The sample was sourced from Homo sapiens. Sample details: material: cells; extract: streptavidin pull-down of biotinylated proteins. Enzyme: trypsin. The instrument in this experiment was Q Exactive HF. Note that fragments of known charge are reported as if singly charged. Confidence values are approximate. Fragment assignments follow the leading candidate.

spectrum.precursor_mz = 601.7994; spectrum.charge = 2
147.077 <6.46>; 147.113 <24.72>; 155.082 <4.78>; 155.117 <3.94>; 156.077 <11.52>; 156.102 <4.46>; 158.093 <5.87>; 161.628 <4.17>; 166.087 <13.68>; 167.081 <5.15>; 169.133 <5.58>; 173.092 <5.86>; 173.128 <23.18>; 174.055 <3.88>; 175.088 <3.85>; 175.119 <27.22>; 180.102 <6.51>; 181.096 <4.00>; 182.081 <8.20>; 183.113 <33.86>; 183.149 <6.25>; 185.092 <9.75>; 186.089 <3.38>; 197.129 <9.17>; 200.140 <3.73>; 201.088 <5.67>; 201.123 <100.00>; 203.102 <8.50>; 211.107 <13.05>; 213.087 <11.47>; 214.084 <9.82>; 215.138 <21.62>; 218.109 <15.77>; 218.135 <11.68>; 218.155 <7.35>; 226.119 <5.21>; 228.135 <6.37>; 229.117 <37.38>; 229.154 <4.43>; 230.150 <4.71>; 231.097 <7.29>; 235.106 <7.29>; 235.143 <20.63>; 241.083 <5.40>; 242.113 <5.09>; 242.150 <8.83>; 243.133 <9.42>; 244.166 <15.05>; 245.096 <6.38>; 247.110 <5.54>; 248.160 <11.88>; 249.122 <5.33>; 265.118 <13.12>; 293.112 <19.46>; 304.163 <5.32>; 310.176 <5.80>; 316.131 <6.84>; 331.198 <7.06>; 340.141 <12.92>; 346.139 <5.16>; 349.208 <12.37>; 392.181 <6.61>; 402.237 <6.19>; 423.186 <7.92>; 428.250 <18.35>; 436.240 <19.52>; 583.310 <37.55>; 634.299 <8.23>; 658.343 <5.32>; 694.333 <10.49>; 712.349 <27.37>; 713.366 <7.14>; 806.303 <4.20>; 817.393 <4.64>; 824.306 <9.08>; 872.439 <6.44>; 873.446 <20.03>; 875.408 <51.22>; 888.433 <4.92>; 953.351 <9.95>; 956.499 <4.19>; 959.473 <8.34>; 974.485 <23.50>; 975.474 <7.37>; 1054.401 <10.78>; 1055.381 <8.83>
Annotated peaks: y1 147.113 | y2 248.160 | y3 349.208 | y4 436.240 | y5 583.310 | y6 712.349 | y7 875.408 | y8 974.485 | b2 229.117 | y2-18 230.150 | y3-18 331.198 | b2-18 211.107 | b3-18 310.176 | a2 201.123 | int(VYE) 392.181
Matches: {"EVVYEFSTTK": 0.99}
Calculated mass: 1201.5867 Da
Precursor error: -2.0 ppm
Share of listed intensity explained: 37%
Backbone bonds with an ion: 8 of 9
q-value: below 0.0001
From protein: Little elongation complex subunit 1 (ICE1, Q9Y2F5)
Order taken from the database: E1-V2